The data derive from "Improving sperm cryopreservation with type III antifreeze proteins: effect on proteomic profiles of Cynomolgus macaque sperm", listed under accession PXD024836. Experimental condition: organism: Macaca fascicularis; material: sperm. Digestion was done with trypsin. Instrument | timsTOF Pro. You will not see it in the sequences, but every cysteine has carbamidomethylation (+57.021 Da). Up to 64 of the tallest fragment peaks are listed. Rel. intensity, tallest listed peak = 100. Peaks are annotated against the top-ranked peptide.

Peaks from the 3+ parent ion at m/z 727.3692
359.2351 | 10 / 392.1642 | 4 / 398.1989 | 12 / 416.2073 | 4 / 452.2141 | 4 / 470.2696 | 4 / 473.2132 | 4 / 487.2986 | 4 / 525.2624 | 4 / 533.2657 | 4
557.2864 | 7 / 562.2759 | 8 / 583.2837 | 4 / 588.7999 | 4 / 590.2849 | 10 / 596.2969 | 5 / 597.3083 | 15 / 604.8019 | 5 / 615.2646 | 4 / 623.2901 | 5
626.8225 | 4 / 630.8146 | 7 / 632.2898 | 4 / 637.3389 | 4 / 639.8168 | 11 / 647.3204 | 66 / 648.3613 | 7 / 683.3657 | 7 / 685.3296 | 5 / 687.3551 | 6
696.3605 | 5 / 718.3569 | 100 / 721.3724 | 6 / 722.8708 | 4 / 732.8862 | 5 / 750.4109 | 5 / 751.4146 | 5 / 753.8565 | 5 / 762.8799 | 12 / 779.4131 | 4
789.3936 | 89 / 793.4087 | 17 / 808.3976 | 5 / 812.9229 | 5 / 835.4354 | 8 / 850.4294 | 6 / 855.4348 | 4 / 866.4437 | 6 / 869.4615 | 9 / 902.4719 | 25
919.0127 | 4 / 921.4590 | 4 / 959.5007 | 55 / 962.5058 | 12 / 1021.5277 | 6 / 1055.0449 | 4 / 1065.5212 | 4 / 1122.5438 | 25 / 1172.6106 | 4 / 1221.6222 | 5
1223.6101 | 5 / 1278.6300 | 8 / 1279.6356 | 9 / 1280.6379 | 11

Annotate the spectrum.
  359.2351 y3
  470.2696 y4-NH3
  473.2132 internal ACQI
  487.2986 y4
  533.2657 b12^2
  557.2864 b6
  630.8146 b15-H2O^2
  639.8168 b15^2
  647.3204 y5
  687.3551 b16-H2O^2
  696.3605 b16^2
  718.3569 y6
  721.3724 prec-H2O^3
  722.8708 b17-H2O^2
  762.8799 y16^2
  789.3936 y7
  793.4087 b8
  850.4294 b9
  902.4719 y8
  921.4590 b10
  959.5007 y9
  1055.0449 y22^2
  1065.5212 b12
  1122.5438 b13
  1172.6106 y12
  1221.6222 b14
  1278.6300 b15
  1279.6356 b15 isotope
  1280.6379 b15 2nd isotope

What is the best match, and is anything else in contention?
AGESVLVHGASGGVGLAACQIAR (confidence 99%)

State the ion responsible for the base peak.
m/z 718.3569 is assigned as y6, that is, the last 6 residues (ACQIAR), charge 1+.

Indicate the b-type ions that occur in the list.
b6, b8, b9, b10, b12, b13, b14, b15 and b16.

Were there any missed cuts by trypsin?
There are none.

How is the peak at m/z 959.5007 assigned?
Assignment for m/z 959.5007: y9, i.e. the last 9 residues (GLAACQIAR), charge 1+.